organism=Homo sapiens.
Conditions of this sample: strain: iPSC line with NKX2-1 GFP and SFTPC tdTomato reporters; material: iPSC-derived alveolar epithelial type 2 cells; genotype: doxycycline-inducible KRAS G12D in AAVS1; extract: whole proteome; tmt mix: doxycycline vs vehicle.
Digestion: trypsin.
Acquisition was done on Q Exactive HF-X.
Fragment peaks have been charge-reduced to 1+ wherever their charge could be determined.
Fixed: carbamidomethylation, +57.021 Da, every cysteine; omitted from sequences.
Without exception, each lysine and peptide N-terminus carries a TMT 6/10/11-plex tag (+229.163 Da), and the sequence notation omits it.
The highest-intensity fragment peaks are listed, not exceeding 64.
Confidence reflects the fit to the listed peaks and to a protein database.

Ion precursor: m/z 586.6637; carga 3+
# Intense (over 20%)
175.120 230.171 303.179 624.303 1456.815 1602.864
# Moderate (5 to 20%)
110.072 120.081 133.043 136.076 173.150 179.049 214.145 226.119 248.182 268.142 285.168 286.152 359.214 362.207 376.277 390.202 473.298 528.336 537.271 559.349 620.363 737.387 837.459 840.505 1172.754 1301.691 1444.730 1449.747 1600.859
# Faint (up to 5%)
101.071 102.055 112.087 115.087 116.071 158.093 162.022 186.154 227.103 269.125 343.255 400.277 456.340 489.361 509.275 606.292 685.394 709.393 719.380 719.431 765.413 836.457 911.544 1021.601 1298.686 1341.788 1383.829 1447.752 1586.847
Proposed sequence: CFSIVFKDQR, 99%
Monoisotopic mass: 1756.9700 Da
Error: -0.4 ppm
Share of listed intensity explained: 55%
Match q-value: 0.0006
Organism: Homo sapiens
Neutral mass: 1756.969 Da
Peak assignments: 175.12 is y1, 303.18 is y2, 1021.60 is y6, 390.20 is b1, 537.27 is b2, 624.30 is b3, 737.39 is b4, 836.46 is b5, 158.09 is y1-NH3, 285.17 is y2-H2O, 286.15 is y2-NH3, 606.29 is b3-H2O, 719.38 is b4-H2O, 362.21 is a1, 509.28 is a2, 709.39 is a4, 620.36 is int. FKD, 719.43 is int. VFKD, 101.07 is imm. Q, 112.09 is imm. R-NH3, 120.08 is imm. F, 133.04 is imm. C(cam), 230.17 is intact tag